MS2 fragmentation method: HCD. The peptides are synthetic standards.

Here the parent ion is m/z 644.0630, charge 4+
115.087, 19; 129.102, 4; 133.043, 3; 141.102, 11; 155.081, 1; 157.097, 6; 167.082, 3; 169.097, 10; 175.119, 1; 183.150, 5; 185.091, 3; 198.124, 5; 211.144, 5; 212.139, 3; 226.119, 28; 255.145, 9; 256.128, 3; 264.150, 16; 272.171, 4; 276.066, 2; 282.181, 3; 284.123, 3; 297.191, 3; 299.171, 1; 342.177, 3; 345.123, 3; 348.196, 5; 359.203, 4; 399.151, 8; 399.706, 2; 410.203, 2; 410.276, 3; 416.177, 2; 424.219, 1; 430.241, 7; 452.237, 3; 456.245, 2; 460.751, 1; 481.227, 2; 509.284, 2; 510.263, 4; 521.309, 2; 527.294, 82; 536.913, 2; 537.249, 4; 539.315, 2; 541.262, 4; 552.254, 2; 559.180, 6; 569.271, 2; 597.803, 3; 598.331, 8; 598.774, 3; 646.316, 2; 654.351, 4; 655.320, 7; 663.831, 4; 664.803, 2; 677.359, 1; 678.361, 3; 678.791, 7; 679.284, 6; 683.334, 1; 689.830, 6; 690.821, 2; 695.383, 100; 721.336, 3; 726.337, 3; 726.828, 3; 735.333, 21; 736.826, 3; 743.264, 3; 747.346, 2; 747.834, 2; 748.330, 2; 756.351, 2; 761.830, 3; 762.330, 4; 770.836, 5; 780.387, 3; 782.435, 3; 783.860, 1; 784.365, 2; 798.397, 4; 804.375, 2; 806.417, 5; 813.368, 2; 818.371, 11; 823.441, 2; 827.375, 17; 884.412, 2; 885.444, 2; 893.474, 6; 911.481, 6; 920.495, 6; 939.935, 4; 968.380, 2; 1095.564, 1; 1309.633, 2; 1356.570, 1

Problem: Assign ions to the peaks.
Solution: 175.119: y1+ +R, 272.171: y2+ +P, 359.203: y3+ +S, 430.241: y4+ +A, 527.294: y5+ +P, 264.150: y5++, 598.331: y6+ +A, 695.383: y7+ +P, 348.196: y7++, 823.441: y8+ +Q, 920.495: y9+ +P, 460.751: y9++, 211.144: b2+ +LP, 282.181: b3+ +A, 410.276: b4+ +K, 539.315: b5+ +E, 654.351: b6+ +D, 782.435: b7+ +K, 911.481: b8+ +E, 456.245: b8++, 597.803: b11++ +PGE, 1309.633: b12+ +D, 655.320: b12++, 735.333: b13++ +C[Carbamidomethyl], 783.860: b14++ +P, 827.375: b15++ +S, 939.935: b17++ +PQ, 255.145: y2-NH3+, 342.177: y3-NH3+, 509.284: y5-H2O+, 510.263: y5-NH3+, 678.361: y7-NH3+, 806.417: y8-NH3+, 452.237: y9-NH3++, 521.309: b5-H2O+, 893.474: b8-H2O+, 646.316: b12-H2O++, 818.371: b15-H2O++, 183.150: a2+, 141.102: int. PA-CO, 155.081: int. PG, 157.097: int. PS-CO, 167.082: int. PS-H2O, 169.097: int. PA, 185.091: int. PS, 198.124: int. PQ-CO, 226.119: int. PQ, 256.128: int. PAS, 276.066: int. DC[Carbamidomethyl], 284.123: int. EPG, 297.191: int. PAK, 345.123: int. C[Carbamidomethyl]PS, 399.151: int. PGED, 410.203: int. PSPQ, 424.219: int. PAPAS, 541.262: int. PAKED, 559.180: int. PGEDC[Carbamidomethyl], 133.043: immonium C(cam), 784.365: b14++ iso1

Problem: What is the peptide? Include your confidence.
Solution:
1. LPAKEDKEPGEDC[Carbamidomethyl]PSPQPAPASPR | 99%

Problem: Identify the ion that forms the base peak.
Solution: The signal at m/z 695.383 corresponds to y7+, namely the last 7 residues (PAPASPR), charge 1+.

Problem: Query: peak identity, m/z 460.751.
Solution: m/z 460.751 corresponds to y9++, i.e. the last 9 residues (PQPAPASPR), charge 2+.

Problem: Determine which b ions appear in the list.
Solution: b2, b3, b4, b5, b6, b7, b8, b11, b12, b13, b14, b15 and b17.

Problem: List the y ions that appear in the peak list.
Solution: y1, y2, y3, y4, y5, y6, y7, y8 and y9.